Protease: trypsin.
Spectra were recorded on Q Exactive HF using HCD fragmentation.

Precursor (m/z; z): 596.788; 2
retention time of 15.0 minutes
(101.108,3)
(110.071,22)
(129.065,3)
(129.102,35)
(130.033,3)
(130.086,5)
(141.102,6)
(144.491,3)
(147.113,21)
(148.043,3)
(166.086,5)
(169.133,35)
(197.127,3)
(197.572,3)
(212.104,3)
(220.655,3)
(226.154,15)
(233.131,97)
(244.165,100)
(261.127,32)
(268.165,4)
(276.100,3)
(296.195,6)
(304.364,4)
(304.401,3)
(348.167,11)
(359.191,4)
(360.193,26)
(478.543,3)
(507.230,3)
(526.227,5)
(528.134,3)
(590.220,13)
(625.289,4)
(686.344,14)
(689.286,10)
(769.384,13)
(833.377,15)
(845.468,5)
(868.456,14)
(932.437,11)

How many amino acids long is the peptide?
The peptide has 11 residues.

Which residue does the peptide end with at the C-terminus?
Lysine, i.e. K.

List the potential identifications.
M(+15.99)IVM(+15.99)GAQADPK
Reliability: almost certain

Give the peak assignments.
101.108 -> imm(K), 129.065 -> int GA, 129.102 -> y1-18, 130.086 -> y1-17, 147.113 -> y1, 197.127 -> b2-64, 226.154 -> y2-18, 233.131 -> a2, 244.165 -> y2, 261.127 -> b2, 276.100 -> int M(+15.99)GA, 296.195 -> b3-64, 359.191 -> y3, 360.193 -> b3, 507.230 -> b4, 686.344 -> y7, 769.384 -> y8-64, 833.377 -> y8, 932.437 -> y9

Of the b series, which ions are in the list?
b2, b3 and b4.

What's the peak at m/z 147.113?
The peak at m/z 147.113 is y1: the last residue (K), charge 1+.